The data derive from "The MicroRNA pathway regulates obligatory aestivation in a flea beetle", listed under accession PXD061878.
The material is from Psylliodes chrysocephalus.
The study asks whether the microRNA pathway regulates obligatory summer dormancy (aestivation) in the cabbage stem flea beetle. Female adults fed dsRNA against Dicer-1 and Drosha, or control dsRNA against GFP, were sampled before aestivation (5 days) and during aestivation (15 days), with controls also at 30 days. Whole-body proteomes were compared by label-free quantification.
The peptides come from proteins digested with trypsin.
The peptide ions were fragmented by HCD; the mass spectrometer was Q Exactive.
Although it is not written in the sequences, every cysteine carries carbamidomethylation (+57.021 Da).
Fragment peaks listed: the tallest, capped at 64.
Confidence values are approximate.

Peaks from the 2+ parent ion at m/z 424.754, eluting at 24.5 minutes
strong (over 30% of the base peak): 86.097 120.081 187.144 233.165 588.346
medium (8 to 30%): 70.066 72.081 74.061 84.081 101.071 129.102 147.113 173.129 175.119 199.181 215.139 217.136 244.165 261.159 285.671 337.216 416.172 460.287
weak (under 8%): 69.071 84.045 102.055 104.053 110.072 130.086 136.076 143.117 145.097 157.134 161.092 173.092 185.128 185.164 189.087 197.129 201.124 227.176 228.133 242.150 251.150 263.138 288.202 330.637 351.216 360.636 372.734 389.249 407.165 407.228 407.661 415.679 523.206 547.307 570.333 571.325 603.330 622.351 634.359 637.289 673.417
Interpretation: FIQATIR, 0.99
Theoretical neutral mass: 847.4916 Da
Intensity explained: 65%
Bond coverage: 6 of 6
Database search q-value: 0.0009
Protein: Neurochondrin-like protein (PSYICH_LOCUS10951, A0A9P0GHT7)
Protein positions: 597-603
Precursor neutral mass: 847.493 Da
Matched peaks:
L/I immonium 86.097
a(2) 233.165
F immonium 120.081
y(5) 588.346
int(TI-CO) 187.144
y(4) 460.287
b(2) 261.159
int(TI) 215.139
Q immonium 101.071
y(1) 175.119
y(5)-H2O++ 285.671
T immonium 74.061
Q-NH3 immonium 84.045
int(TI-H2O) 197.129
y(5)-NH3 571.325
int(AT-CO) 145.097
int(AT) 173.092
y(3) 389.249
int(IQ) 242.150
y(5)-H2O 570.333
y(2) 288.202
y(6)++ 351.216